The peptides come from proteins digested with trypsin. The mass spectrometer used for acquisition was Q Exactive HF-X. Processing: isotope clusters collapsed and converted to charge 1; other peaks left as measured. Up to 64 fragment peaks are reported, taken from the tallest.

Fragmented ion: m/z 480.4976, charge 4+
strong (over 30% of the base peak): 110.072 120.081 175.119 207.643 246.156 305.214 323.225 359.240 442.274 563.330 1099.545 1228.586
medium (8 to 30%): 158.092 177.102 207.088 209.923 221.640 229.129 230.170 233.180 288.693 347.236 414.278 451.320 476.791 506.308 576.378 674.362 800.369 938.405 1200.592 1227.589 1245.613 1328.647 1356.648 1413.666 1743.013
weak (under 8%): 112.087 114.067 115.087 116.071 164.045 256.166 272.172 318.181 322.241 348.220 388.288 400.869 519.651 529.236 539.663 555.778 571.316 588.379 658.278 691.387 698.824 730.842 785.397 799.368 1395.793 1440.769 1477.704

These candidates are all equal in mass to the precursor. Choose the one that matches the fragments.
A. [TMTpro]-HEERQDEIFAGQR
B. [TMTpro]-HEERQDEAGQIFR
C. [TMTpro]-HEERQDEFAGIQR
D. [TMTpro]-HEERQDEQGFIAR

D, peptide [TMTpro]-HEERQDEQGFIAR.

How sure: 99%
What each peak is: Imm-H at 110.072 | Imm-R-NH3 at 112.087 | Imm-F at 120.081 | y1-NH3 at 158.092 | y1 at 175.119 | b1^2+ at 221.640 | y2-NH3 at 229.129 | y2 at 246.156 | cleaved tag at 305.214 | int(GFI) at 318.181 | y3 at 359.240 | a1 at 414.278 | b1 at 442.274 | y4 at 506.308 | int(ERQD) at 529.236 | y5 at 563.330 | b2 at 571.316 | y6-NH3 at 674.362 | y6 at 691.387 | b9-NH3^2+ at 698.824 | y12-NH3^2+ at 730.842 | b6 at 1099.545 | a7 at 1200.592 | b7 at 1228.586 | a8 at 1328.647 | b8 at 1356.648 | b9 at 1413.666 | y12 at 1477.704